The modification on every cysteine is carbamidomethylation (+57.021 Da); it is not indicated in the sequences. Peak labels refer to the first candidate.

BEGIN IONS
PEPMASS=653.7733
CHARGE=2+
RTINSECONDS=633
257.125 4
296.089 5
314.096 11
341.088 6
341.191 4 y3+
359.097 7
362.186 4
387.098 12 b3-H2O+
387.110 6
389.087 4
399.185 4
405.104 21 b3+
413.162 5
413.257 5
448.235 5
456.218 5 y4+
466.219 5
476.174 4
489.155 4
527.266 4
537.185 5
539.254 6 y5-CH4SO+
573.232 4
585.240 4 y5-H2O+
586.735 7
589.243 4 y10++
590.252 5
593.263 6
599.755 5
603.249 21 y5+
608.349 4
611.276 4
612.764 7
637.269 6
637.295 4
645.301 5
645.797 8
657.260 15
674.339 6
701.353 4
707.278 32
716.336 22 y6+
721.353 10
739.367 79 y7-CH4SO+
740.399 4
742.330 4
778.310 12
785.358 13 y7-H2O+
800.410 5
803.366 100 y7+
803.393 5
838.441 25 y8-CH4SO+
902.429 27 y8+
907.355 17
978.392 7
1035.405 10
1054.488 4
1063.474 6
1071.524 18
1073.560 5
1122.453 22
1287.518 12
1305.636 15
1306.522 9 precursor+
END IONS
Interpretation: EDCVSLM[Oxidation]DGHK (confidence 99%)
Molecular formula: C51H83N15O21S2
Monoisotopic mass: 1305.5329 Da
Error: -0.7 ppm
Matched intensity: 49%
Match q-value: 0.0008

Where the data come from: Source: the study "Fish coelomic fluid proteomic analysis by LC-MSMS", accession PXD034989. The digestion used trypsin. Measured on timsTOF Pro.